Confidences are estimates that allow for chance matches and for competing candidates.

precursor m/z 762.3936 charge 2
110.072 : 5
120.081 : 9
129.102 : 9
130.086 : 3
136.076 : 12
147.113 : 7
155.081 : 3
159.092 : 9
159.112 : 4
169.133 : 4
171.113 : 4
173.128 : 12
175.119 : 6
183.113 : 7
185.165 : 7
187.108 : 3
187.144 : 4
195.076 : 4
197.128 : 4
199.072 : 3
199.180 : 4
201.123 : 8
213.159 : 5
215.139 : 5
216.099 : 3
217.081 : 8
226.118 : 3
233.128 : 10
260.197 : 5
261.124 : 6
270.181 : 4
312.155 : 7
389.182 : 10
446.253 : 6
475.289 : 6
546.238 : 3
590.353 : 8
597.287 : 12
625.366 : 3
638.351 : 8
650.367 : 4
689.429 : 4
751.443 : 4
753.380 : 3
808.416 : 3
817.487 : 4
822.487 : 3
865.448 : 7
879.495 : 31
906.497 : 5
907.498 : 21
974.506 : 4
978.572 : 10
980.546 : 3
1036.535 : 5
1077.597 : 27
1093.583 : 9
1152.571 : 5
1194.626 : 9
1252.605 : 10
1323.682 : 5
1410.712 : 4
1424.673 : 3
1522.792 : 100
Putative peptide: LSETDVGALYSQLK (very likely, 90%)
Calculated monoisotopic mass: 1522.7879 Da
Explained intensity: 30%
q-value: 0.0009
Measured neutral mass: 1522.773 Da
Order not shown by the fragments: G7-A8, S11-Q12
Matched peaks:
147.113: y1
260.197: y2
475.289: y4
638.351: y5
751.443: y6
879.495: y8
978.572: y9
1093.583: y10
1194.626: y11
1323.682: y12
1410.712: y13
201.123: b2
546.238: b5
129.102: y1-H2O
130.086: y1-NH3
183.113: b2-H2O
312.155: b3-H2O
173.128: a2
136.076: immonium Y

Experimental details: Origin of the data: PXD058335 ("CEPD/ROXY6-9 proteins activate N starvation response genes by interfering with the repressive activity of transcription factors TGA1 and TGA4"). The sample was taken from Arabidopsis thaliana. The sample: strain: Col-0; material: root; treatment: biotin 150 µM, 1 h; extract: streptavidin pull-down of biotinylated proteins. Cleavage enzyme: trypsin. The measurements were made on Q Exactive HF. Where isotope peaks gave a fragment's charge, it was converted to its singly charged m/z.